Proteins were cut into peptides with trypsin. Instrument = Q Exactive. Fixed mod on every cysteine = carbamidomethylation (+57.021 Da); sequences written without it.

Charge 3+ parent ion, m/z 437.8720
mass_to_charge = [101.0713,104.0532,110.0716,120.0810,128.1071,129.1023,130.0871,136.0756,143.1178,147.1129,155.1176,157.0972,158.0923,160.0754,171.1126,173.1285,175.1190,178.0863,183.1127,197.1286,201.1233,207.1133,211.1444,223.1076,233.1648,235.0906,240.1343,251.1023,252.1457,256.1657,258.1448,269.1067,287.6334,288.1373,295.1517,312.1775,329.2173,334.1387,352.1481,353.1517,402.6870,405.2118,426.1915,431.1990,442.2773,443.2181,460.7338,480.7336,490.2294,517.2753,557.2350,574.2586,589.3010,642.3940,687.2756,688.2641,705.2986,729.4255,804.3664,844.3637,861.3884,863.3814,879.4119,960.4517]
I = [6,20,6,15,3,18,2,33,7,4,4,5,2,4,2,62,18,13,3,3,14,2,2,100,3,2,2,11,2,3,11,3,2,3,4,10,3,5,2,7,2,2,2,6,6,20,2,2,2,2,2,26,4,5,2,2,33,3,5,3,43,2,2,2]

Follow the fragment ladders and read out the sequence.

The 3+ precursor ion, m/z 437.8720, has neutral mass 1310.594 Da.

Beginning at water plus a proton (19.018), read the y ions from the C-terminus:
y1 175.1190: +156.1012 = R
y2 312.1775: +137.0585 = H
y3 443.2181: +131.0406 = M
y4 574.2586: +131.0405 = M
y5 705.2986: +131.0400 = M
y6 804.3664: +99.0678 = V
y7 861.3884: +57.0220 = G
y8 960.4517: +99.0633 = V
Last y -> MH+ (whole peptide): 351.15 = an unread stretch

For the b series, read from the N-terminus and start from a proton (1.007):
b2 251.1023: +250.0950 = a gap that could be S + Y
b3 352.1481: +101.0458 = T

These singly charged ions give only part of the sequence: <250.0950>TVGVMMMHR.

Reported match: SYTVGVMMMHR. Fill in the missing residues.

Gap 250.0950 -> SY (250.095)
Total: 1310.593 Da calculated, 1310.594 Da from the precursor.

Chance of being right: 0.99
Matched peaks: [(104.0532, "imm. M"), (110.0716, "imm. H"), (129.1023, "VG-CO internal"), (136.0756, "imm. Y"), (157.0972, "VG internal"), (158.0923, "y1-NH3"), (173.1285, "TV-CO internal"), (175.1190, "y1"), (183.1127, "TV-H2O internal"), (201.1233, "TV internal"), (223.1076, "a2"), (240.1343, "TVG-H2O internal"), (251.1023, "b2"), (256.1657, "VGV internal"), (258.1448, "TVG internal"), (269.1067, "MH internal"), (287.6334, "y4++"), (288.1373, "GVM internal"), (295.1517, "y2-NH3"), (312.1775, "y2"), (334.1387, "b3-H2O"), (352.1481, "b3"), (353.1517, "y5++"), (402.6870, "y6++"), (426.1915, "y3-NH3"), (431.1990, "y7++"), (443.2181, "y3"), (480.7336, "y8++"), (490.2294, "b5-H2O"), (557.2350, "y4-NH3"), (574.2586, "y4"), (589.3010, "b6-H2O"), (705.2986, "y5"), (804.3664, "y6"), (844.3637, "y7-NH3"), (861.3884, "y7"), (960.4517, "y8")]